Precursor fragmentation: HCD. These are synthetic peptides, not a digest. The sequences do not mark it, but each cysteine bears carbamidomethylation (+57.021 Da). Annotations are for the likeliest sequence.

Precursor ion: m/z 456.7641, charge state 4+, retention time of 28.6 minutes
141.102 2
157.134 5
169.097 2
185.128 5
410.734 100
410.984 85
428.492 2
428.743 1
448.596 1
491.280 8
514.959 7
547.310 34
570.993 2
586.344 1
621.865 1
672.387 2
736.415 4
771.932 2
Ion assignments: 586.34 y10 2+ | 621.87 y11 2+ | 672.39 y12 2+ | 448.60 y12 3+ | 736.42 y14 2+ | 491.28 y14 3+ | 771.93 y15 2+ | 514.96 y15 3+ | 547.31 y16 3+ | 410.73 y16 4+ | 570.99 y17 3+ | 428.49 y17 4+ | 185.13 b2 | 157.13 a2 | 410.98 y16 4+ isotope | 428.74 y17 4+ isotope
Peptide: LAPAGATAGFQARALRPR (confidence 90%)
Formula: C80H134N28O21 | Mass error: -0.3 ppm | Measured neutral mass: 1823.027 Da